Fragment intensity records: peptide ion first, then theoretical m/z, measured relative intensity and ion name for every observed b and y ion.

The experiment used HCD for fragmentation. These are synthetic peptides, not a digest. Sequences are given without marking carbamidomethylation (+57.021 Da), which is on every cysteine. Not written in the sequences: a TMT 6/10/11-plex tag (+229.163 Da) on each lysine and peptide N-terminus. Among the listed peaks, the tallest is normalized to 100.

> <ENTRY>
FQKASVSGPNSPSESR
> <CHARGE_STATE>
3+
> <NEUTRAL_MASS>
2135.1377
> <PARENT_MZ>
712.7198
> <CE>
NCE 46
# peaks
175.119 [61.0%] (y1)
262.151 [100.0%] (y2)
288.143 [1.0%] (y5^2)
377.239 [50.0%] (b1)
391.194 [6.0%] (y3)
431.781 [26.0%] (b3^2)
465.717 [4.0%] (y9^2)
467.300 [29.0%] (b4^2)
478.226 [7.0%] (y4)
505.297 [38.0%] (b2)
510.816 [60.0%] (b5^2)
560.350 [21.0%] (b6^2)
575.278 [40.0%] (y5)
602.284 [2.0%] (y12^2)
603.866 [28.0%] (b7^2)
632.377 [32.0%] (b8^2)
662.310 [18.0%] (y6)
680.903 [2.0%] (b9^2)
737.925 [12.0%] (b10^2)
781.441 [2.0%] (b11^2)
816.431 [2.0%] (y14^2)
862.555 [10.0%] (b3)
873.406 [12.0%] (y8)
930.428 [15.0%] (y9)
933.592 [8.0%] (b4)
1017.460 [19.0%] (y10)
1020.624 [8.0%] (b5)
1116.528 [6.0%] (y11)
1119.693 [2.0%] (b6)
1203.560 [10.0%] (y12)
1206.725 [2.0%] (b7)
1263.746 [1.0%] (b8)
1274.597 [9.0%] (y13)

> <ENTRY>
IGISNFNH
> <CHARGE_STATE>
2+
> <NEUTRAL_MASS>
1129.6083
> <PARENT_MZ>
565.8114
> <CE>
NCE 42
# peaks
156.077 [100.0%] (y1)
270.120 [19.0%] (y2)
343.254 [30.0%] (b1)
400.276 [49.0%] (b2)
513.360 [40.0%] (b3)
600.392 [34.0%] (b4)
714.435 [76.0%] (b5)
861.503 [17.0%] (b6)
975.546 [16.0%] (b7)

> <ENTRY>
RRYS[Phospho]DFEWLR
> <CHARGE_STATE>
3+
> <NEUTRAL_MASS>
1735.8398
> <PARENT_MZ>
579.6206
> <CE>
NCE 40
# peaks
175.119 [100.0%] (y1)
193.639 [2.0%] (b1^2)
271.690 [9.0%] (b2^2)
288.203 [9.0%] (y2)
353.222 [3.0%] (b3^2)
386.271 [4.0%] (b1)
474.282 [32.0%] (y3)
603.325 [14.0%] (y4)
632.290 [3.0%] (b7^2)
750.393 [41.0%] (y5)
865.420 [4.0%] (y6)

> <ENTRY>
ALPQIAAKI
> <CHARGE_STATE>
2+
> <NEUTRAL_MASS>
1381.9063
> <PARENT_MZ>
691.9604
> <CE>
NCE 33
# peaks
301.207 [43.0%] (b1)
414.291 [100.0%] (b2)
485.318 [6.0%] (y7^2)
489.360 [8.0%] (y2)
511.344 [2.0%] (b3)
541.860 [4.0%] (y8^2)
560.397 [10.0%] (y3)
626.413 [22.0%] (b8^2)
631.434 [18.0%] (y4)
639.403 [9.0%] (b4)
744.518 [10.0%] (y5)
752.487 [7.0%] (b5)
823.524 [6.0%] (b6)
872.577 [3.0%] (y6)
894.561 [3.0%] (b7)
969.629 [67.0%] (y7)
1082.714 [8.0%] (y8)

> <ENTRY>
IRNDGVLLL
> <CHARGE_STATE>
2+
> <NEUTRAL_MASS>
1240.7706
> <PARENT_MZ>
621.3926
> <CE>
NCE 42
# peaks
132.102 [10.0%] (y1)
245.186 [23.0%] (y2)
343.254 [7.0%] (b1)
364.716 [100.0%] (b4^2)
393.227 [85.0%] (b5^2)
442.761 [82.0%] (b6^2)
457.338 [4.0%] (y4)
499.303 [67.0%] (b7^2)
555.845 [11.0%] (b8^2)
613.398 [3.0%] (b3)
728.425 [25.0%] (b4)
785.447 [27.0%] (b5)
884.515 [48.0%] (b6)
899.531 [2.0%] (y8)
997.599 [22.0%] (b7)
1110.683 [2.0%] (b8)

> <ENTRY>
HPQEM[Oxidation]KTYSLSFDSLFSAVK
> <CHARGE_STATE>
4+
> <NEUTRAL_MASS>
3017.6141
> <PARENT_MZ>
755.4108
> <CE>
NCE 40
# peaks
296.674 [4.0%] (b3^2)
361.195 [6.0%] (b4^2)
367.229 [76.0%] (b1)
376.276 [100.0%] (y1)
409.230 [6.0%] (b6^3)
434.713 [3.0%] (b5^2)
442.913 [9.0%] (b7^3)
464.282 [2.0%] (b2)
475.344 [79.0%] (y2)
497.267 [4.0%] (b8^3)
526.278 [9.0%] (b9^3)
546.381 [50.0%] (y3)
563.973 [2.0%] (b10^3)
592.340 [5.0%] (b3)
592.983 [4.0%] (b11^3)
613.342 [8.0%] (b6^2)
633.413 [80.0%] (y4)
663.866 [5.0%] (b7^2)
665.366 [3.0%] (y10^2)
680.348 [3.0%] (b13^3)
721.383 [5.0%] (b4)
745.397 [9.0%] (b8^2)
780.482 [35.0%] (y5)
788.913 [13.0%] (b9^2)
845.455 [14.0%] (b10^2)
888.971 [13.0%] (b11^2)
1020.019 [14.0%] (b13^2)
1063.535 [8.0%] (b14^2)

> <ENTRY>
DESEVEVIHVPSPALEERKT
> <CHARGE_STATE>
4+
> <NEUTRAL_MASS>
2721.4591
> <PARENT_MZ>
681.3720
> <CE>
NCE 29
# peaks
381.737 [6.1%] (y4^2)
531.637 [4.9%] (y12^3)
586.845 [4.9%] (y8^2)
630.361 [2.4%] (y9^2)
634.322 [29.3%] (b9^2)
678.391 [2.4%] (y16^3)
678.888 [100.0%] (y10^2)
683.856 [13.4%] (b10^2)
690.314 [6.1%] (b4)
728.422 [15.9%] (y11^2)
789.383 [3.7%] (b5)
796.952 [7.3%] (y12^2)
853.494 [1.2%] (y13^2)
918.425 [9.8%] (b6)
1017.494 [7.3%] (b7)
1130.578 [7.3%] (b8)
1356.768 [1.2%] (y10)

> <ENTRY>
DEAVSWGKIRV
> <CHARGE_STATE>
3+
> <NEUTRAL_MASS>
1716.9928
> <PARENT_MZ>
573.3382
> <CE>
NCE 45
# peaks
118.086 [2.0%] (y1)
274.187 [9.0%] (y2)
345.197 [73.0%] (b1)
387.271 [7.0%] (y3)
401.279 [3.0%] (y5^2)
474.240 [81.0%] (b2)
494.319 [3.0%] (y6^2)
537.835 [9.0%] (y7^2)
545.277 [100.0%] (b3)
587.369 [3.0%] (y8^2)
622.887 [4.0%] (y9^2)
644.345 [38.0%] (b4)
666.372 [12.0%] (b8^2)
687.409 [8.0%] (y10^2)
722.914 [7.0%] (b9^2)
801.551 [6.0%] (y5)
974.478 [3.0%] (b7)
987.630 [5.0%] (y6)
1074.662 [13.0%] (y7)
1173.731 [3.0%] (y8)
1244.768 [2.0%] (y9)